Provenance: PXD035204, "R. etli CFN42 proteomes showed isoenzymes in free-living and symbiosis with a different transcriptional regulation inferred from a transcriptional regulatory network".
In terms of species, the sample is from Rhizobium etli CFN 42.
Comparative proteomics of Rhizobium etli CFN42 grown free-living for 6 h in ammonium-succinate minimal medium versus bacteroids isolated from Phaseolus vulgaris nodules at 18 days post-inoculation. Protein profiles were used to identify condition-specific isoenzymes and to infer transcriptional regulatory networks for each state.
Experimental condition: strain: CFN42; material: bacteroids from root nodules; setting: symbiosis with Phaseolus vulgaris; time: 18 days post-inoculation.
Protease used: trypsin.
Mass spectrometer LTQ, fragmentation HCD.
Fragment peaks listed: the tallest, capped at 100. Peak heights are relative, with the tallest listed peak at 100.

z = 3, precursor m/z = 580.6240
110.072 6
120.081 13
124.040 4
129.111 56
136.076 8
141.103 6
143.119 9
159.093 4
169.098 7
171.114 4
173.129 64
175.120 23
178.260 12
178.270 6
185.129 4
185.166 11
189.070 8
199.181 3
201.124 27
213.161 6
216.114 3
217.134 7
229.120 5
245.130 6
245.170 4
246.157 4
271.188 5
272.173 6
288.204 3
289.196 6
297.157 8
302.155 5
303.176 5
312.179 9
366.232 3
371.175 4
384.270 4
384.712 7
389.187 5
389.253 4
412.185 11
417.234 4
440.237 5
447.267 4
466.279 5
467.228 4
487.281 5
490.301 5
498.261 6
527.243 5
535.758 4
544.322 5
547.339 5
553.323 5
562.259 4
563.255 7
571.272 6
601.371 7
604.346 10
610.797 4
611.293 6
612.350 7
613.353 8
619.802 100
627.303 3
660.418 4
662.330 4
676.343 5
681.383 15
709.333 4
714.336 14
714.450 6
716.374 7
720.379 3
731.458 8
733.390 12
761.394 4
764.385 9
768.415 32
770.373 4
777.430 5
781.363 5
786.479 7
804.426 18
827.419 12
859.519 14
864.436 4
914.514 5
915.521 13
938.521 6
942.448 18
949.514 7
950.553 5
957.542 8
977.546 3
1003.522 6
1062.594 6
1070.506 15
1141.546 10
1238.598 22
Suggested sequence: SLMGIPAQDLSEWHR - 0.99
Calculated mass: 1738.8461 Da; Precursor error: +2.3 ppm; Bond coverage: 12 of 14; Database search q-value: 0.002; Species: Rhizobium etli; Measured neutral mass: 1738.850 Da; Cleavage: one end was not made by the enzyme
Peaks accounted for: imm H (110.072); int PA-CO (141.103); int GI-CO (143.119); imm W (159.093); int PA (169.098); int GI (171.114); a2 (173.129); y1 (175.120); int MG (189.070); b2 (201.124); int DL (229.120); int PAQ (297.157); int LMG (302.155); y2 (312.179); b4-H2O (371.175); b4 (389.187); int PAQD (412.185); y3 (498.261); y8-NH3++ (527.243); y8++ (535.758); y9++ (571.272); y10-H2O++ (610.797); y10-NH3++ (611.293); y10++ (619.802); y4 (627.303); y11++ (676.343); y5 (714.336); y13++ (770.373); y6 (827.419); y7 (942.448); y8 (1070.506); y9 (1141.546); y10 (1238.598)